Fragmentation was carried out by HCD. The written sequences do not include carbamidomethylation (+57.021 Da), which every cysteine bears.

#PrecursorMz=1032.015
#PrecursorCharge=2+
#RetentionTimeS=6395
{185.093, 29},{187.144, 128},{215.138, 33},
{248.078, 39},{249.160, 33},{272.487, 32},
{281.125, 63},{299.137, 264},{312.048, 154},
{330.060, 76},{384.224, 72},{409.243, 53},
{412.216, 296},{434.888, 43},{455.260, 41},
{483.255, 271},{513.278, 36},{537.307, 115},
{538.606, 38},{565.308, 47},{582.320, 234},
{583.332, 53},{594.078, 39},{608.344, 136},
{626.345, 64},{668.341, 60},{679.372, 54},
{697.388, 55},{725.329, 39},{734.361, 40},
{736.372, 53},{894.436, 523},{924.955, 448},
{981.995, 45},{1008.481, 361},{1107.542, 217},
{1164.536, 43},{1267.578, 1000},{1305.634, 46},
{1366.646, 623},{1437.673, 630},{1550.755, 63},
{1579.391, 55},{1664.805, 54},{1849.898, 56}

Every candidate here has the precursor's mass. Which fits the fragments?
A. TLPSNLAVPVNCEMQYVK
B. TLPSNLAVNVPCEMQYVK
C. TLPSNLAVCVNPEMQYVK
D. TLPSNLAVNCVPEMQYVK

C, which is TLPSNLAVCVNPEMQYVK.

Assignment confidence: 99%
Identified fragments: 409.243 y_3+, 537.307 y_4+, 668.341 y_5+, 894.436 y_7+, 1008.481 y_8+, 1107.542 y_9+, 1267.578 y_10+, 1366.646 y_11+, 1437.673 y_12+, 1550.755 y_13+, 1664.805 y_14+, 924.955 y_16++, 215.138 b_2+, 626.345 b_6+, 697.388 b_7+, 608.344 b_6-H2O+, 679.372 b_7-H2O+, 187.144 a_2+, 185.093 int(PS), 412.216 int(LPSN), 483.255 int(PSNLA), 582.320 int(PSNLAV)